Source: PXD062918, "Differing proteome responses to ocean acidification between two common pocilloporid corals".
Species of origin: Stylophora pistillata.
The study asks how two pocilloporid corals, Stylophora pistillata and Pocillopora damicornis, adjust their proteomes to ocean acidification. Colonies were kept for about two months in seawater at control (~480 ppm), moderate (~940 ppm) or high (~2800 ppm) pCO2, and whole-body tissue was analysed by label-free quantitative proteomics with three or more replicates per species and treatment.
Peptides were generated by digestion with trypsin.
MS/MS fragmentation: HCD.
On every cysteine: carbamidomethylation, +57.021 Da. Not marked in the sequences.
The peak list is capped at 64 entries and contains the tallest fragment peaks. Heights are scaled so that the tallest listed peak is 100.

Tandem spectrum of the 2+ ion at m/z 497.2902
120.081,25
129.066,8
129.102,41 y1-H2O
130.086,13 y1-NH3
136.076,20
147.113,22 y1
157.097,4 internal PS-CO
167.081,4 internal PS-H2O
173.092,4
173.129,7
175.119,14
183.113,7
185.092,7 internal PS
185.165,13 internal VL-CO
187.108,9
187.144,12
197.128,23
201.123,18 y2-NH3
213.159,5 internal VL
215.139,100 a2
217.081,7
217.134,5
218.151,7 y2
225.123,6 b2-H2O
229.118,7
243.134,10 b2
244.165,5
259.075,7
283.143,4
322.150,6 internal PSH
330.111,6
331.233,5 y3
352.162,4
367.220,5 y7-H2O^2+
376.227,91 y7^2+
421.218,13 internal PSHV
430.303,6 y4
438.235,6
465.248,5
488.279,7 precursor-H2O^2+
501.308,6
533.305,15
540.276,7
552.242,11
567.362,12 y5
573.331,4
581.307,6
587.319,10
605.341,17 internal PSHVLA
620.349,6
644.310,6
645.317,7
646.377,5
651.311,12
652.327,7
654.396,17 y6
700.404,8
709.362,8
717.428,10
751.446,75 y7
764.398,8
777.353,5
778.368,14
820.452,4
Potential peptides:
- EIPSHVLAK: very strong
Modifications: none
Elemental formula: C45H76N12O13
Bond coverage: 7 of 8
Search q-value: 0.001
Taxon: Stylophora pistillata
Measured neutral mass: 992.566 Da